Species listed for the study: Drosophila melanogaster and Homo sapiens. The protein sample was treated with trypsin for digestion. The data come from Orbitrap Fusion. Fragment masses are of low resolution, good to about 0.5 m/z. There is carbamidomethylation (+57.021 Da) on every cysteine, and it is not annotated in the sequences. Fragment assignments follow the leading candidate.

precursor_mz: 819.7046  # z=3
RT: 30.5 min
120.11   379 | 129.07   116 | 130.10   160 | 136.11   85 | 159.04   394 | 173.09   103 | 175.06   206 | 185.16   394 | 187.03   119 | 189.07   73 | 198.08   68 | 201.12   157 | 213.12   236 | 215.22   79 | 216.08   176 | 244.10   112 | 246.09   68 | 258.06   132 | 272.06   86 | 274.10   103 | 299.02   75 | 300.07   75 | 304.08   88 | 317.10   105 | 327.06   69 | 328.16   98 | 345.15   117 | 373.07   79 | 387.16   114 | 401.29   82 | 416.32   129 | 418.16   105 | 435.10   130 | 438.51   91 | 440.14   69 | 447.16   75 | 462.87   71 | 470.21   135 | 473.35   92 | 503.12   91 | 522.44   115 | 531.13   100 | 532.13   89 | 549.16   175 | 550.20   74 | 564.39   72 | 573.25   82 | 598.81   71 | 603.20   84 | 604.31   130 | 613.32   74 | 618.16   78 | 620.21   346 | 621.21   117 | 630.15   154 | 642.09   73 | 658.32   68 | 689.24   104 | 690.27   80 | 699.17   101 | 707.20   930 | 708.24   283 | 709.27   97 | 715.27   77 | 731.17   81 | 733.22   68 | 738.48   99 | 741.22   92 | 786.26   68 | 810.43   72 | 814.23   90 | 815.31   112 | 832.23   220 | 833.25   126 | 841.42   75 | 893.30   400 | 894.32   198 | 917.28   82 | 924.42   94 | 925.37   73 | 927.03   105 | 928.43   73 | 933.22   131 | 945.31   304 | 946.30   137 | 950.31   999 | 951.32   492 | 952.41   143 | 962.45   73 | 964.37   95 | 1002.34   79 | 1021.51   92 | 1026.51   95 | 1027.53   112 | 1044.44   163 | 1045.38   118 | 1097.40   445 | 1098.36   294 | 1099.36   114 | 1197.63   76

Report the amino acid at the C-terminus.
R, arginine.

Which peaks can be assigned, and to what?
* 175.06 = y1
* 304.08 = y2
* 435.10 = y3
* 549.16 = y4
* 620.21 = y5
* 707.20 = y6
* 893.30 = y7
* 447.16 = y7^2
* 950.31 = y8
* 1097.40 = y9
* 613.32 = y10^2
* 213.12 = b2
* 328.16 = b3
* 832.23 = b7
* 945.31 = b8
* 1044.44 = b9
* 573.25 = b10^2
* 531.13 = y4-H2O
* 603.20 = y5-NH3
* 689.24 = y6-H2O
* 814.23 = b7-H2O
* 564.39 = b10-H2O^2
* 185.16 = a2
* 300.07 = a3
* 387.16 = a4
* 120.11 = immonium F
* 159.04 = immonium W
* 550.20 = y4 13C
* 621.21 = y5 13C
* 708.24 = y6 13C
* 833.25 = b7 13C
* 894.32 = y7 13C
* 946.30 = b8 13C
* 951.32 = y8 13C
* 1045.38 = b9 13C
* 1098.36 = y9 13C

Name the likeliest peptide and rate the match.
LVDSPCCIVTSQFGWSANMER
Assignment confidence: confident, 99%

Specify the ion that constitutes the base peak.
m/z 950.31 represents y8, namely the last 8 residues (GWSANMER), charge 1+.